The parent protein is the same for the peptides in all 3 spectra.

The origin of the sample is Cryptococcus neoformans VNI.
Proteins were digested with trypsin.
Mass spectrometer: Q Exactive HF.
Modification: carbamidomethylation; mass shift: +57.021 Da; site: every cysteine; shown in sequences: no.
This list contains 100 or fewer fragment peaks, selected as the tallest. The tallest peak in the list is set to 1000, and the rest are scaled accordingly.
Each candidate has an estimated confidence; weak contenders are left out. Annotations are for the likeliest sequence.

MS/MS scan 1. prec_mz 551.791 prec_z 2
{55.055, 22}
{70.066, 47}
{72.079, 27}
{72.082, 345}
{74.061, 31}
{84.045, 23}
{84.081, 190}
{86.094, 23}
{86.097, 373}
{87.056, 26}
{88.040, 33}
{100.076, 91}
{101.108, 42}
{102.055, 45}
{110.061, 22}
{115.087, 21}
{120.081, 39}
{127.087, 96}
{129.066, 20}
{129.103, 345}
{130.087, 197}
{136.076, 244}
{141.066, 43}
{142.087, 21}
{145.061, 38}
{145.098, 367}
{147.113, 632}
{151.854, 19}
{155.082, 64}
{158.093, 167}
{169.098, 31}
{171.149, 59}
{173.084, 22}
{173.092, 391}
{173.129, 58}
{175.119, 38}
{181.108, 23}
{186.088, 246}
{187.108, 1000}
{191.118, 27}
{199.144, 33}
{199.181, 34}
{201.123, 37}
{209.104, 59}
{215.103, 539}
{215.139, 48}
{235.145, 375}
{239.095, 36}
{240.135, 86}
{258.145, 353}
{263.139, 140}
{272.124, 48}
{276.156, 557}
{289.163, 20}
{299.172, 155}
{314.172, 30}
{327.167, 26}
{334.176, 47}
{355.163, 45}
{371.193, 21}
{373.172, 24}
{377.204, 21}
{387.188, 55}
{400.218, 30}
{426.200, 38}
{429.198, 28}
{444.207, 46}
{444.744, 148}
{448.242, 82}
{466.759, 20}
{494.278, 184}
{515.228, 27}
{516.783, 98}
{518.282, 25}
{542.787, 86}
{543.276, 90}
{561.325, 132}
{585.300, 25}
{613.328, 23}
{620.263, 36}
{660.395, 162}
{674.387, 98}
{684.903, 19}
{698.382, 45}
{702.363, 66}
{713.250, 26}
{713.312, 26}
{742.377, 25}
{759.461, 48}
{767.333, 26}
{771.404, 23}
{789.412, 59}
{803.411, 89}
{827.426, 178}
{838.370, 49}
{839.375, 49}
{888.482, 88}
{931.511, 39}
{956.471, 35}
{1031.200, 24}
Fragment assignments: V immonium = 72.082, E-H2O immonium = 84.045, K-NH3 immonium = 84.081, L/I immonium = 86.097, a1 = 88.040, K immonium = 101.108, E immonium = 102.055, y1-H2O = 129.103, y1-NH3 = 130.087, y1 = 147.113, VV-CO internal = 171.149, a2 = 187.108, VV internal = 199.144, b2 = 215.103, y2-H2O = 258.145, y2 = 276.156, b3 = 314.172, y3-H2O = 387.188, b4 = 429.198, y7++ = 444.744, y8++ = 494.278, y4 = 518.282, precursor-H2O++ = 542.787, precursor-NH3++ = 543.276, b5 = 585.300, y5 = 674.387, b6 = 698.382, y6-H2O = 771.404, y6 = 789.412, b7 = 827.426, y7 = 888.482, b8 = 956.471
Peptide call: DVVDRLEEK
Conf.: very high

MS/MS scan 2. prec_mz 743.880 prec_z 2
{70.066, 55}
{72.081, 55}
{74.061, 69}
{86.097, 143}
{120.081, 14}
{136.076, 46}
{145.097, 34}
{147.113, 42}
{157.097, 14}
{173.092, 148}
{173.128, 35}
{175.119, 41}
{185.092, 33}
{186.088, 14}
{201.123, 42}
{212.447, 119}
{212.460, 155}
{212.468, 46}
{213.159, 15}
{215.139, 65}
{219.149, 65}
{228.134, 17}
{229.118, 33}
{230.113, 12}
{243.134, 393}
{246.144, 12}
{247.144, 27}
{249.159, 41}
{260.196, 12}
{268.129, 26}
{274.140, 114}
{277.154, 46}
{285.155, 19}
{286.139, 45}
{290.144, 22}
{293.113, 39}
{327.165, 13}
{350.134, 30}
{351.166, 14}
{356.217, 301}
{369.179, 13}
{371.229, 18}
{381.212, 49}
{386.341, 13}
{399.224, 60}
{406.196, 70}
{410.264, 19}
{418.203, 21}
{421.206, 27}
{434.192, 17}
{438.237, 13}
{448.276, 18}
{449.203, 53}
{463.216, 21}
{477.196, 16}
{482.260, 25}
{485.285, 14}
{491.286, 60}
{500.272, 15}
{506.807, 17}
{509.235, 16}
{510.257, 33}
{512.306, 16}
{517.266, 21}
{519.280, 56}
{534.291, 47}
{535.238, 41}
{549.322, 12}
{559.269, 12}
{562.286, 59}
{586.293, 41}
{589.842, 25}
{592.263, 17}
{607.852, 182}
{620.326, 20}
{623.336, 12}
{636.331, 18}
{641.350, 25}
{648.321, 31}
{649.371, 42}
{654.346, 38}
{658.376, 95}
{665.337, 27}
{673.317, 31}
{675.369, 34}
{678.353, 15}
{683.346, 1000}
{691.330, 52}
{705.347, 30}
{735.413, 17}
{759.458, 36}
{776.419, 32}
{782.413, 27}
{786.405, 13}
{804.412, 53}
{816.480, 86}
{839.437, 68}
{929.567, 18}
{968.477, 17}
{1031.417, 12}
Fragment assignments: P immonium = 70.066, V immonium = 72.081, L/I immonium = 86.097, Y immonium = 136.076, GV internal = 157.097, y1 = 175.119, a2 = 215.139, b2 = 243.134, LY-CO internal = 249.159, EGV-H2O internal = 268.129, LY internal = 277.154, EGV internal = 286.139, y2 = 290.144, YE internal = 293.113, YEG internal = 350.134, b3 = 356.217, ELY internal = 406.196, y3 = 418.203, YEGV internal = 449.203, LYEG internal = 463.216, a4 = 491.286, PPAQD internal = 509.235, b4 = 519.280, ELYE internal = 535.238, y5 = 586.293, a5 = 620.326, b5 = 648.321, y6-H2O = 665.337, y6 = 683.346, b6 = 705.347, a7 = 776.419, y7 = 782.413, b7-H2O = 786.405, b7 = 804.412, y8 = 839.437, y9 = 968.477
Peptide call: LELYEGVPPAQDR
Conf.: very high
Likely co-fragmented peptide: TATPSTIGPLTTSIK, 2+, precursor 744.42. Ions: y1 = 147.113, b2 = 173.092, y2 = 260.196, b3 = 274.140, y4 = 448.276, y5 = 549.322, b6 = 559.269, y7 = 759.458, y8 = 816.480, y9 = 929.567

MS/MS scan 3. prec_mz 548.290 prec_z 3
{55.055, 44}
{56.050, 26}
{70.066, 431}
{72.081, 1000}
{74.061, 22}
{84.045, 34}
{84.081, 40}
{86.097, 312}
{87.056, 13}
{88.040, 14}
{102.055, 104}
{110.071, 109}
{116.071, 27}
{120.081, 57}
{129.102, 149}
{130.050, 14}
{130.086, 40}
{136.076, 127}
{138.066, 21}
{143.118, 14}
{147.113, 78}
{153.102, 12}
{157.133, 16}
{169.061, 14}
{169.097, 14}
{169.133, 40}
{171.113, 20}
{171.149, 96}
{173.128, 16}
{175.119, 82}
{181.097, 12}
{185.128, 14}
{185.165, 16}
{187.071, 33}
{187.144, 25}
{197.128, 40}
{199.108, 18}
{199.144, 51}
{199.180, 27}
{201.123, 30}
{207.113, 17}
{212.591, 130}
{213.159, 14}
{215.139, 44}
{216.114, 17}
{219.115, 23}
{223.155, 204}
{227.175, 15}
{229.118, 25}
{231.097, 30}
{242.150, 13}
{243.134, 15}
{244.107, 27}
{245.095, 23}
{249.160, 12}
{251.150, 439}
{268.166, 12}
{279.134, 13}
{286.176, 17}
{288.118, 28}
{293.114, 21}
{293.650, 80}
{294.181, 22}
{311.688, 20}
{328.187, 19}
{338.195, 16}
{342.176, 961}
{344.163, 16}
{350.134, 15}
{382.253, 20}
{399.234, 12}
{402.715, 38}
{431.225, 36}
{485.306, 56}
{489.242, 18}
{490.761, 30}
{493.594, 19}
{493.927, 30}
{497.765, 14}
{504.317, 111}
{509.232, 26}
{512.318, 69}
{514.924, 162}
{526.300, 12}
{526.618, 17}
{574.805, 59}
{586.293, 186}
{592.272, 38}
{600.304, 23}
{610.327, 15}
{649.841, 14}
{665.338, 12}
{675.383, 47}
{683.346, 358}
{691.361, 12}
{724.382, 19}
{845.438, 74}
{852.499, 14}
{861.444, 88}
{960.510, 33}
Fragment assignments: P immonium = 70.066, V immonium = 72.081, E-H2O immonium = 84.045, L/I immonium = 86.097, D immonium = 88.040, E immonium = 102.055, Y immonium = 136.076, EG-H2O internal = 169.061, PA internal = 169.097, VP-CO internal = 169.133, y1 = 175.119, EG internal = 187.071, VP internal = 197.128, LE-CO internal = 215.139, LE internal = 243.134, YE internal = 293.114, y5++ = 293.650, VPP internal = 294.181, b5++ = 338.195, y6++ = 342.176, YEG internal = 350.134, b3 = 399.234, b6++ = 402.715, b7++ = 431.225, y4 = 489.242, PPAQD internal = 509.232, b4 = 512.318, y5 = 586.293, y6-H2O = 665.338, b5 = 675.383, y6 = 683.346, b7 = 861.444, b8 = 960.510
Peptide call: RLELYEGVPPAQDR
Conf.: very high

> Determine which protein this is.
Large subunit ribosomal protein L13 (CNAG_06231, J9W0I6).

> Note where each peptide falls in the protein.
RLELYEGVPPAQDR (104-117), LELYEGVPPAQDR (105-117), DVVDRLEEK (154-162).

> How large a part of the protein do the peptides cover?
Sequence coverage: 23/199 residues, 12%.